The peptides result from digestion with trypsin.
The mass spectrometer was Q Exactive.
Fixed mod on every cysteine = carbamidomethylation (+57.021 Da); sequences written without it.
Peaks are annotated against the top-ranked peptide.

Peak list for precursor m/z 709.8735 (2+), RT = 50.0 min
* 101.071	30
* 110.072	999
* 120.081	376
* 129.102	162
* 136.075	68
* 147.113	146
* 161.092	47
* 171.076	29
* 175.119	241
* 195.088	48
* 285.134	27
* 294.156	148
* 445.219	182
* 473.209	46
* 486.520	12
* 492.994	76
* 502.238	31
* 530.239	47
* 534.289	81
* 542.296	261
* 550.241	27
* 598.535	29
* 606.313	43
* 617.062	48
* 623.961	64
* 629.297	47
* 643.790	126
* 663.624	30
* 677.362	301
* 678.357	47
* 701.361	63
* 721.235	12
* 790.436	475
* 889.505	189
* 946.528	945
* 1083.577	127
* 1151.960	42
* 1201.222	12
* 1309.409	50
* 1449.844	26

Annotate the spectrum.
m/z 110.072: immonium H
m/z 946.528: y10
m/z 790.436: y8
m/z 120.081: immonium F
m/z 677.362: y7
m/z 542.296: y11(2+)
m/z 175.119: y1
m/z 889.505: y9
m/z 445.219: a4
m/z 294.156: internal-HGV
m/z 1083.577: y11
m/z 701.361: p-NH3(2+)
m/z 195.088: internal-HG
m/z 629.297: b6
m/z 530.239: b5
m/z 161.092: a2
m/z 473.209: b4
m/z 606.313: y6
m/z 502.238: a5
m/z 171.076: b2-H2O
m/z 285.134: internal-FH

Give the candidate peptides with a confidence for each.
TSFHGVIATSTAAR (99%)

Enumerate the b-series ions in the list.
b4, b5 and b6.

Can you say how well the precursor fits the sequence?
With a calculated m/z of 709.8730, the error comes to +0.8 ppm.

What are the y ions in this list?
y1, y6, y7, y8, y9, y10 and y11.

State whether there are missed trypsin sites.
None.